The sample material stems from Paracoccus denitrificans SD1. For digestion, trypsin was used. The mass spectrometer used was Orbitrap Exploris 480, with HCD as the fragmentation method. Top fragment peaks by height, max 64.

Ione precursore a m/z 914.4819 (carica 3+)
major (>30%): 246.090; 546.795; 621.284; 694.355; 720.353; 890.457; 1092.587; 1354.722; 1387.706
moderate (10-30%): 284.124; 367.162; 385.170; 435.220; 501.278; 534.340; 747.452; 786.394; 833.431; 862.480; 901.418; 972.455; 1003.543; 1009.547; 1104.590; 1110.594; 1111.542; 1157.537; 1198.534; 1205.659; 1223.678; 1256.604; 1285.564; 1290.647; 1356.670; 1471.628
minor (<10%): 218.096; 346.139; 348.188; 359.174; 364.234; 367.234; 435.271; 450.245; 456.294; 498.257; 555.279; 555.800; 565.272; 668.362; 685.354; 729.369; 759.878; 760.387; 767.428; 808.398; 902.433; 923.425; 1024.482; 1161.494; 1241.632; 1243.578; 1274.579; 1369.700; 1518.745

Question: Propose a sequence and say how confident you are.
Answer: LLHAVGGVDFTLMPGETLGIVGESGSGK
ID confidence: strong, 90%

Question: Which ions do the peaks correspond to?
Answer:
mz,ion
284.124,internal PGE
348.188,y4
364.234,b3
385.170,internal PGET
435.220,y5
435.271,b4
498.257,internal PGETL
534.340,b5
546.795,b11-H2O²⁺
555.279,internal PGETLG
555.800,b11²⁺
621.284,y7
685.354,y15-H2O²⁺
694.355,y15²⁺
720.353,y8
747.452,b8
759.878,y16²⁺
760.387,y16²⁺ 13C
833.431,y9
862.480,b9
890.457,y10
1003.543,y11
1009.547,b10
1092.587,b11-H2O
1104.590,y12
1110.594,b11
1205.659,b12-H2O
1223.678,b12
1290.647,y14
1354.722,b13
1369.700,y15-H2O
1387.706,y15
1518.745,y16

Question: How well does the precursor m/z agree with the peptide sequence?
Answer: The error is +4.8 ppm, given a calculated m/z of 914.4775.

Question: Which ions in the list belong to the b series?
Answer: b3, b4, b5, b8, b9, b10, b11, b12 and b13.

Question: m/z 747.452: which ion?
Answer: m/z 747.452 is b8: the first 8 residues (LLHAVGGV), charge 1+.

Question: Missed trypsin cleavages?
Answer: Zero missed sites.